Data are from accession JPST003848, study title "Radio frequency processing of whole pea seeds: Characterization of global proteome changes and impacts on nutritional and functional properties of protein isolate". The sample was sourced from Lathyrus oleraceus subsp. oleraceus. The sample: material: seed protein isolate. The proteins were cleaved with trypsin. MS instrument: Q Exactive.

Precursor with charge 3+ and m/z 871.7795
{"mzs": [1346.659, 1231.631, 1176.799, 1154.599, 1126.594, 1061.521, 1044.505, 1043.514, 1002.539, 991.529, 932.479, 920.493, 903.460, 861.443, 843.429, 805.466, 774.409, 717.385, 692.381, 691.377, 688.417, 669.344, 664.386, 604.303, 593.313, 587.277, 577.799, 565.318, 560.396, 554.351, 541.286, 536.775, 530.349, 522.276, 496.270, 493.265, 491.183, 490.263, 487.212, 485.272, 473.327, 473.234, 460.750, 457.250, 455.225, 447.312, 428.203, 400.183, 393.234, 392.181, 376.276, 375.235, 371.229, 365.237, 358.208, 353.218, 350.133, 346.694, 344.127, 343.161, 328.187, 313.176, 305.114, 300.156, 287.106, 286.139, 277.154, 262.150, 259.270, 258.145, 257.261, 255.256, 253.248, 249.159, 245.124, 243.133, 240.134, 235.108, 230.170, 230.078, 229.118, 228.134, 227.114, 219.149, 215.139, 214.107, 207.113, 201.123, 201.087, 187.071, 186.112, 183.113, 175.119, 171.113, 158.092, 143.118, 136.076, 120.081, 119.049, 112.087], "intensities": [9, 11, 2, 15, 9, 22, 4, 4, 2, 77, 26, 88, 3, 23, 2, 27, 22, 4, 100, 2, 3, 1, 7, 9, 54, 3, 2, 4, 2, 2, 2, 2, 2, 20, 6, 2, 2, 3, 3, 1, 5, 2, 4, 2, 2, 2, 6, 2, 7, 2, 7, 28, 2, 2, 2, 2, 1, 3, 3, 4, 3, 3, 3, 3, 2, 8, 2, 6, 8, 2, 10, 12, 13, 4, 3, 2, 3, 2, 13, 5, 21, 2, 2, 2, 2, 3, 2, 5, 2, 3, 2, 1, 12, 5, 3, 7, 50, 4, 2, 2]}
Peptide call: [TMT6plex]-YEAVIDAYLDGLEASGLNDLSR [near certain]
Molecular formula: C112[13C]4H182N27[15N]O40 | Theoretical neutral mass: 2612.3173 Da | Matched intensity: 84% | Cleavages seen: 20 of 21 | Species: Pisum sativum | Order taken from the database: G11-L12
Identified fragments: 112.087 immonium R-17, 136.076 immonium Y, 143.118 internal AV-28, 158.092 y1-17, 171.113 internal AV, 175.119 y1, 183.113 internal LS-18, 187.071 internal DA, 201.087 internal EA, 201.123 internal LS, 207.113 internal AY-28, 215.139 internal LE-28, 228.134 internal LN, 229.118 internal ID, 230.078 internal ND, 230.170 intact tag, 235.108 internal AY, 240.134 internal SGL-18, 243.133 internal LE, 245.124 y2-17, 249.159 internal YL-28, 258.145 internal SGL, 262.150 y2, 277.154 internal YL, 286.139 internal LDG, 300.156 internal EAV, 328.187 internal VID, 343.161 internal LND, 350.133 internal DAY, 358.208 y3-17, 365.237 a1, 375.235 y3, 392.181 internal YLD, 393.234 b1, 400.183 internal GLND, 473.234 y4-17, 490.263 y4, 522.276 b2, 565.318 a3, 587.277 y5-17, 593.313 b3, 604.303 y5, 664.386 a4, 692.381 b4, 717.385 y6, 774.409 y7, 805.466 b5, 843.429 y8-18, 861.443 y8, 920.493 b6, 932.479 y9, 991.529 b7, 1043.514 y10-18, 1061.521 y10, 1126.594 a8, 1154.599 b8, 1231.631 y12, 1346.659 y13